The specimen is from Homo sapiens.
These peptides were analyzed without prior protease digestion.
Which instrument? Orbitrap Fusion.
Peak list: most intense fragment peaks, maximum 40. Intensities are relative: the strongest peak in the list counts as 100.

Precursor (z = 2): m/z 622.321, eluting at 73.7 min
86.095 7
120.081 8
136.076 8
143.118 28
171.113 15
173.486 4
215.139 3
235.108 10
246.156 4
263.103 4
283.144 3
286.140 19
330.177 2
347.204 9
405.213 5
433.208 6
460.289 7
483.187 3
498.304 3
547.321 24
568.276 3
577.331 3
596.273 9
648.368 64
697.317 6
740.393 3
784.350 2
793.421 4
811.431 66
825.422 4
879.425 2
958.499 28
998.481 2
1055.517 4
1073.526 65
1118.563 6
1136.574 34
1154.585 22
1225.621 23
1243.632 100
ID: GIDFYTSITRA (confidence 99%)
Modifications: none
Theoretical neutral mass: 1242.6245 Da
Bond coverage: 9 of 10
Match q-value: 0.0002
Order not shown by the fragments: G1-I2
Fragment matches: [(86.095, "imm(L/I)"), (120.081, "imm(F)"), (136.076, "imm(Y)"), (143.118, "a2"), (171.113, "b2"), (215.139, "IT internal"), (235.108, "DF-CO internal"), (246.156, "y2"), (263.103, "DF internal"), (286.140, "b3"), (330.177, "y3-NH3"), (347.204, "y3"), (405.213, "a4"), (433.208, "b4"), (460.289, "y4"), (547.321, "y5"), (568.276, "a5"), (596.273, "b5"), (648.368, "y6"), (697.317, "b6"), (784.350, "b7"), (793.421, "y7-H2O"), (811.431, "y7"), (879.425, "b8-H2O"), (958.499, "y8"), (998.481, "b9"), (1055.517, "y9-H2O"), (1073.526, "y9"), (1136.574, "b10-H2O"), (1154.585, "b10"), (1243.632, "parent")]